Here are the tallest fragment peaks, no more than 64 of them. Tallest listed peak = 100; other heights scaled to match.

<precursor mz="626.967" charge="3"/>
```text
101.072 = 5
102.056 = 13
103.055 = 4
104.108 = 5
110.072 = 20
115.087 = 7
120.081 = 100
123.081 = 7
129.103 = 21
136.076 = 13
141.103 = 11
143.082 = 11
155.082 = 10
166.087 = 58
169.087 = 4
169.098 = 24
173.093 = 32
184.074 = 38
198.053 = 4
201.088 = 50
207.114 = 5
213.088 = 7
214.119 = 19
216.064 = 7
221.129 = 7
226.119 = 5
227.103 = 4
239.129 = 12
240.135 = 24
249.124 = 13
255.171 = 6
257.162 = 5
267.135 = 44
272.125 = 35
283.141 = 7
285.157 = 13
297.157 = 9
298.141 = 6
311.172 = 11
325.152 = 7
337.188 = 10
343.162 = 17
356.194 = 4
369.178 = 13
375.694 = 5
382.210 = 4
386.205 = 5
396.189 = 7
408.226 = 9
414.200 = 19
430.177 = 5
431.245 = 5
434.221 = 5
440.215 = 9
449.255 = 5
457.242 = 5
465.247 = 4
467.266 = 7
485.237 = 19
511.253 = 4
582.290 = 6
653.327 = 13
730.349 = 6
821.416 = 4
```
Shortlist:
  AEAAAAPAPAAGPGQM(+15.99)SFTF (confidence 98%)
Molecular formula: C83H123N21O27S
Matched intensity: 72%
Bond coverage: 10 of 19
Protein match: ATP synthase F(1) complex subunit delta, mitochondrial (Atp5f1d, Q9D3D9)
Organism: Mus musculus
Neutral mass: 1877.879 Da
Fragment matches: 166.087 y1 +F, 267.135 y2 +T, 201.088 b2 +AE, 272.125 b3 +A, 343.162 b4 +A, 414.200 b5 +A, 485.237 b6 +A, 582.290 b7 +P, 653.327 b8 +A, 821.416 b10 +PA, 249.124 y2-H2O, 325.152 b4-H2O, 396.189 b5-H2O, 173.093 a2, 386.205 a5, 457.242 a6, 115.087 internal-AA-CO, 141.103 internal-AP-CO, 143.082 internal-AA, 155.082 internal-GP, 169.098 internal-AP, 214.119 internal-AAA, 226.119 internal-AGP, 240.135 internal-AAP, 283.141 internal-PGQ, 285.157 internal-AAAA, 297.157 internal-PAAG, 311.172 internal-AAAP, 337.188 internal-APAP, 408.226 internal-PAPAA, 430.177 internal-PGQM(+15.99), 465.247 internal-PAPAAG, 101.072 imm Q, 102.056 imm E, 120.081 imm F

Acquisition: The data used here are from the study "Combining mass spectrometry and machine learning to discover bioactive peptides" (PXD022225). The sample is from Mus musculus. Sample details: material: brain; strain: C57BL/KS; genotype: Lepr db/+; health: lean control; time: age 15 weeks. The spectra come from peptides that were not subjected to protease digestion. Precursors were fragmented using HCD.